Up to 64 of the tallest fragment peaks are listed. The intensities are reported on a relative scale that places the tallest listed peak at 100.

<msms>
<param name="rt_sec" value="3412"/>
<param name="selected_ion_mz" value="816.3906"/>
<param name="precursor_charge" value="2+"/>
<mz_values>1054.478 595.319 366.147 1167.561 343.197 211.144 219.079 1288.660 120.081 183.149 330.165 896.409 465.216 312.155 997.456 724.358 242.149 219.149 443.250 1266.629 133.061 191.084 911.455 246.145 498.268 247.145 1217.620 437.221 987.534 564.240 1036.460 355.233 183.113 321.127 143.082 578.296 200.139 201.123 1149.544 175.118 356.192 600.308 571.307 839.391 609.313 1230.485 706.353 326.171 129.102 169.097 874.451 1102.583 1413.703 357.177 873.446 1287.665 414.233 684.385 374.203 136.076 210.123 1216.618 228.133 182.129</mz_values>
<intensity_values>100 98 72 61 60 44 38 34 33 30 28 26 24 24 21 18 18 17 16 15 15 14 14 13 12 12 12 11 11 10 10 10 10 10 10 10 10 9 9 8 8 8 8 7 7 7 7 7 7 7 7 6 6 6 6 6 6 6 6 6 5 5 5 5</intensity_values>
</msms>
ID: SMFVLGTGDEPPPER
Match confidence: 0.99
Precursor error: +0.3 ppm; Share of listed intensity explained: 55%; Bonds covered: 11 of 14; Protein's organism: Homo sapiens; Order taken from the database: S1-M2, P12-E14
Fragment matches:
1054.48: y10
595.32: y5
366.15: b3
1167.56: y11
219.08: b2
120.08: imm F
896.41: y8
465.22: b4
997.46: y9
724.36: y6
219.15: internal FV-CO
1266.63: y12
191.08: a2
498.27: y4
247.15: internal FV
437.22: a4
1036.46: y10-H2O
578.30: b5
1149.54: y11-H2O
175.12: y1
839.39: y7
706.35: y6-H2O
1413.70: y13

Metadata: The sample originates from Homo sapiens. The sample: strain: HCA2-hTert; material: primary fibroblasts; genotype: ATG7 knockout; treatment: heavy SILAC labeling (13C6 Arg, 13C6 Lys); time: 6 days of labeling; medium: SILAC MEM with 15% dialyzed FBS; setting: confluent quiescent culture. The technique used to fragment the peptides was HCD.